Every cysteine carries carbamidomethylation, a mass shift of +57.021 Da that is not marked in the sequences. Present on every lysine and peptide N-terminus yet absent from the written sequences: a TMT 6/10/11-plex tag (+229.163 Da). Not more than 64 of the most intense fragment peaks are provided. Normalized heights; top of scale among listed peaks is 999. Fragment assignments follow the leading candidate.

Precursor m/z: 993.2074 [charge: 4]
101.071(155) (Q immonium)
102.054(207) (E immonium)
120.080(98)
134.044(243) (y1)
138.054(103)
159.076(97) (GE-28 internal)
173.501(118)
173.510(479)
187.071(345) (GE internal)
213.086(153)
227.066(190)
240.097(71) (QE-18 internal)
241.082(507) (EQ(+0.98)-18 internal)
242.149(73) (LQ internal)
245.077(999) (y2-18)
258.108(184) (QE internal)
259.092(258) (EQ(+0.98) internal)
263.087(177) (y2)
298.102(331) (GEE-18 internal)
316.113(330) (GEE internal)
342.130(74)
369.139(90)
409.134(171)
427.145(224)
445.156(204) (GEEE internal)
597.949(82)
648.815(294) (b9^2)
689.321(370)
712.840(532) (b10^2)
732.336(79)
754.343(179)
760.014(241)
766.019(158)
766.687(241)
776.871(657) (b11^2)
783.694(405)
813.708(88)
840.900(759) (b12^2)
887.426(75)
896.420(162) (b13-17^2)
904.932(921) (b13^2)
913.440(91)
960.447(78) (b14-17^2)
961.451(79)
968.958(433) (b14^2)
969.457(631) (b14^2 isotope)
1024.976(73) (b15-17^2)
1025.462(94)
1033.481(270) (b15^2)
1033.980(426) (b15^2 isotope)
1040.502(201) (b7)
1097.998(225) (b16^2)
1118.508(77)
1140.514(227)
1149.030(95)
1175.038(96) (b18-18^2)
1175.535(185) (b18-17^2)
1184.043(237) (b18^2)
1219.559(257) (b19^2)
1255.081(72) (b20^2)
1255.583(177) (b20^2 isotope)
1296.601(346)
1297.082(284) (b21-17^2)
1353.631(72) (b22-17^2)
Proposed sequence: AACEQ(+0.98)LHQQQQQQQEETAAATLLLQGEEEGEED
ID confidence: moderate
Close rivals: AACEQLHQ(+0.98)QQQQQQEETAAATLLLQGEEEGEED (very low); AACEQLHQQ(+0.98)QQQQQEETAAATLLLQGEEEGEED (very low)
Observed mass: 3968.800 Da

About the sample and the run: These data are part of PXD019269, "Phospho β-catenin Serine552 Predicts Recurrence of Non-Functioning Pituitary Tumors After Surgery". Organism of origin: Homo sapiens. Sample conditions: material: pituitary tumour tissue; clinical group: non-functioning pituitary tumour; extract: TiO2 phosphopeptide enrichment; tmt channels: non-invasive/non-recurrent (126), invasive (127, 129), recurrent (130); fraction: bRPLC fraction 2. Digested with trypsin. Instrument and fragmentation method: LTQ Orbitrap, HCD.